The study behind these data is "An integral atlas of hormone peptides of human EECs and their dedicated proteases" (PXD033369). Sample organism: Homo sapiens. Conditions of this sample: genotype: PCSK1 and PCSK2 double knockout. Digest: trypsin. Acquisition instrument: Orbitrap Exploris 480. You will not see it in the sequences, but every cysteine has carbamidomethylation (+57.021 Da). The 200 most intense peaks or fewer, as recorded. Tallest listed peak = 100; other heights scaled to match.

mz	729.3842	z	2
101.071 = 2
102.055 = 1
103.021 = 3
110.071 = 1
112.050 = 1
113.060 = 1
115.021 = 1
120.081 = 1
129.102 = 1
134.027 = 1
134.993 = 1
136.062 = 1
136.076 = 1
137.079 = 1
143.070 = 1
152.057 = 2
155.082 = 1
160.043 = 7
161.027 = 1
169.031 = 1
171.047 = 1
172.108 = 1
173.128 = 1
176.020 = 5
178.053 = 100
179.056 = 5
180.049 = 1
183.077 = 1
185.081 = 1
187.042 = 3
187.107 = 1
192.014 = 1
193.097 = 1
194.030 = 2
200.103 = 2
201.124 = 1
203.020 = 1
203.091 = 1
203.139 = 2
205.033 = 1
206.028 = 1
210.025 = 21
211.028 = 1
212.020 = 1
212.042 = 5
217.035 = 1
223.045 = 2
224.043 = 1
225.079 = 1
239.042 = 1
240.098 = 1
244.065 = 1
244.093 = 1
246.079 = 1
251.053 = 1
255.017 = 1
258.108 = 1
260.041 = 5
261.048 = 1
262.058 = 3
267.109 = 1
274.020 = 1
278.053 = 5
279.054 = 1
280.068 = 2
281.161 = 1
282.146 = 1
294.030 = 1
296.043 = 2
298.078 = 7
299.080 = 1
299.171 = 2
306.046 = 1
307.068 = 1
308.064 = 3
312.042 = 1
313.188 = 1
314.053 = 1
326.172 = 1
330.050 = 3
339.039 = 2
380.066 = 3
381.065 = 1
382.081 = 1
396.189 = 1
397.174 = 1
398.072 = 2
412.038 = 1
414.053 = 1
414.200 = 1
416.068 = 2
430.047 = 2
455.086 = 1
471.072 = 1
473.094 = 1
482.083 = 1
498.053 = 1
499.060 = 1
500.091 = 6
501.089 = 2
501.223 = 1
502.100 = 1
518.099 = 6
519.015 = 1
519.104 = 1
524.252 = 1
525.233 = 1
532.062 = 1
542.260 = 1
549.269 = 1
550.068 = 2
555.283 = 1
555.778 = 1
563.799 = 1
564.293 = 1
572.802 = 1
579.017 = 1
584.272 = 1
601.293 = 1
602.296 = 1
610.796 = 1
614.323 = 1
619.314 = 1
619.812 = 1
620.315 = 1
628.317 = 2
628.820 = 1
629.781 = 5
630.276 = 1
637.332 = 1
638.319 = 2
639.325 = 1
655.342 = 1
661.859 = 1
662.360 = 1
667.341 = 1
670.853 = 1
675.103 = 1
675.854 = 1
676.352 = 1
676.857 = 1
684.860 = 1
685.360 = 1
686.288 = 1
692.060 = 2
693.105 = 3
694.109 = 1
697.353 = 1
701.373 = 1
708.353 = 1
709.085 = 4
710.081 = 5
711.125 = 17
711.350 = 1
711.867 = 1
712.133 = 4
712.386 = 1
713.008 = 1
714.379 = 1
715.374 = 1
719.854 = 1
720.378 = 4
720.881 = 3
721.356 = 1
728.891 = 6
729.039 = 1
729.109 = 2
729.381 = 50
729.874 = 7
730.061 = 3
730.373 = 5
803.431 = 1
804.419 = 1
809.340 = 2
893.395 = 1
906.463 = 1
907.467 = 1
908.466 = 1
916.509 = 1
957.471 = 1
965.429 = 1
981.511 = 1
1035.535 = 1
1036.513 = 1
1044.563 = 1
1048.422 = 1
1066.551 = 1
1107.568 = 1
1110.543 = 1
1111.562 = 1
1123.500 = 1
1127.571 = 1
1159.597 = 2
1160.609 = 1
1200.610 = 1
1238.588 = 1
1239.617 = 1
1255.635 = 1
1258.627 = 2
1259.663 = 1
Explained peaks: y(2) +LA 203.139, y(7) 803.431, y(8) +I 916.509, y(9) +Q 1044.563, y(10) +D 1159.597, b(2) +QA 200.103, b(3) +V 299.171, b(4) +D 414.200, b(5) +Q 542.260, b(6) +I 655.342, b(10) 1127.571, b(10)²⁺ 564.293, b(11) +Q 1255.635, b(11)²⁺ 628.317, b(12)²⁺ +L 684.860, y(3)-H2O 313.188, b(2)-NH3 183.077, b(3)-H2O 281.161, b(3)-NH3 282.146, b(4)-H2O 396.189, b(4)-NH3 397.174, b(5)-H2O 524.252, b(5)-NH3 525.233, b(6)-H2O 637.332, b(6)-NH3 638.319, b(10)-NH3 1110.543, b(10)-H2O²⁺ 555.283, b(10)-NH3²⁺ 555.778, b(11)-H2O²⁺ 619.314, b(12)-H2O²⁺ 675.854, b(12)-NH3²⁺ 676.352, a(1) 101.071, a(2) 172.108, precursor-H2O²⁺ 720.378, precursor²⁺ 729.381, immonium E 102.055, b(11)-H2O²⁺+i 619.812, b(11)-H2O²⁺+2i 620.315, b(11)²⁺+i 628.820, b(6)-NH3+i 639.325, b(12)-NH3²⁺+i 676.857, b(12)²⁺+i 685.360, precursor-H2O²⁺+i 720.881, y(10)+i 1160.609
Rank 1: QAVDQIKSQEQLA
Match probability: 0.85
Modified residues: none
Calculated monoisotopic mass: 1456.7522 Da
Share of listed intensity explained: 21%
Bond coverage: 8 of 12
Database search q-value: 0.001
Protein: Ezrin (EZR, P15311)
Location: 406-418
Neutral mass: 1456.754 Da
Termini: one end was not made by the enzyme